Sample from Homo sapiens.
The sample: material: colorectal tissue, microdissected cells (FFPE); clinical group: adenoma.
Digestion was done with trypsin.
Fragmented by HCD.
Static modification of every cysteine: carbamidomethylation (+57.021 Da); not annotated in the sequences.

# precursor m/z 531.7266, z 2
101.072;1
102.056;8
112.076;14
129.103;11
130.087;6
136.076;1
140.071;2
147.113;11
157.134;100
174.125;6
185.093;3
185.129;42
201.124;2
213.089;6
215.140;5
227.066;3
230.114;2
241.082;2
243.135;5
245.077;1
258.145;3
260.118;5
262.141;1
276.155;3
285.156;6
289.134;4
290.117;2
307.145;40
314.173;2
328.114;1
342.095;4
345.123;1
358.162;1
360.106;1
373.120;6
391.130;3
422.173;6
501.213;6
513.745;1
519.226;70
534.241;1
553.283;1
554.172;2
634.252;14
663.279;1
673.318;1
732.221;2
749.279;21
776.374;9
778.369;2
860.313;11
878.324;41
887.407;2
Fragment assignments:
102.056  E immonium
129.103  y1-H2O
130.087  y1-NH3
147.113  y1
157.134  a2
185.093  int DP-CO
185.129  b2
213.089  int DP
215.140  int LE-CO
227.066  int EN[+0.9840]-H2O
243.135  int LE
245.077  int EN[+0.9840]
260.118  y4 2+
289.134  y2-H2O
290.117  y2-NH3
307.145  y2
314.173  b3
328.114  int N[+0.9840]DP
342.095  int EN[+0.9840]D-H2O
358.162  int LEN[+0.9840]
360.106  int EN[+0.9840]D
373.120  int PDC
422.173  y3
501.213  y4-H2O
519.226  y4
634.252  y5
749.279  y6
860.313  y7-H2O
878.324  y7
Interpretation: ALEN[+0.9840]DPDCK
Match probability: 99%
Modified residues: deamidation on N4
Elemental formula: C42H67N11O19S
Mass error: +4.8 ppm
Protein: Plastin-1 (PLS1, Q14651)
Protein positions: 135-143
Neutral mass: 1061.439 Da
Residues the ladder does not order: A1-L2